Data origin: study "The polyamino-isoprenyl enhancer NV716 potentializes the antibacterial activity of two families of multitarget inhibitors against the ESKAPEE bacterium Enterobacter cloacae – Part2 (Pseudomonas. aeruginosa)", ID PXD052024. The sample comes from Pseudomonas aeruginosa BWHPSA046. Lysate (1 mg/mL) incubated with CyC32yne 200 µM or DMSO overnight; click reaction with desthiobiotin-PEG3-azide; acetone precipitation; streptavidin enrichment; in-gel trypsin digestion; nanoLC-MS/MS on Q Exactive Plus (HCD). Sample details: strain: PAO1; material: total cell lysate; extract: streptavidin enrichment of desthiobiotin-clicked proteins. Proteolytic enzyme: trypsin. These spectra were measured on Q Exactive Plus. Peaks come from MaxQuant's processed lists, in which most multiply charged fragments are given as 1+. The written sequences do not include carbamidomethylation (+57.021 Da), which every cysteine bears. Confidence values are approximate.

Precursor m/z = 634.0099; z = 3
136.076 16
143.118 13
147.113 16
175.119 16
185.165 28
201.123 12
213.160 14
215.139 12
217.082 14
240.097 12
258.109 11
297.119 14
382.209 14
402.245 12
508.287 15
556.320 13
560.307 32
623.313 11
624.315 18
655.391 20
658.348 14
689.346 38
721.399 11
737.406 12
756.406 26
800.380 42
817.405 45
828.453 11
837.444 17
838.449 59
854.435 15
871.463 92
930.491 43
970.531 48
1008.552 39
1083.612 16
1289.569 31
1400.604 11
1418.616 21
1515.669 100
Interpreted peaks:
y1 +K	147.113
y5	560.307
y6 +E	689.346
y7 +Q	817.405
y8 +L	930.491
y11²⁺ +TDV	623.313
b4	556.320
b5 +V	655.391
b7 +TD	871.463
b8 +V	970.531
b9 +L	1083.612
y7-NH3	800.380
b7-NH3	854.435
int(VL-CO)	185.165
int(VT)	201.123
int(VL)	213.160
int(TD)	217.082
int(QE-H2O)	240.097
int(QE)	258.109
Peptide: RIDK[Carbamyl]VTDVLQEGQEVK, probable
Modifications: carbamylation on K4 | Monoisotopic mass: 1899.0062 Da | Error: +0.9 ppm | Bond coverage: 8 of 15 | Source protein: Polyribonucleotide nucleotidyltransferase (pnp, Q9HV59) | Position in protein: 659-674 | Neutral mass: 1899.008 Da | Order not shown by the fragments: R1-K4, T6-D7, G12-V15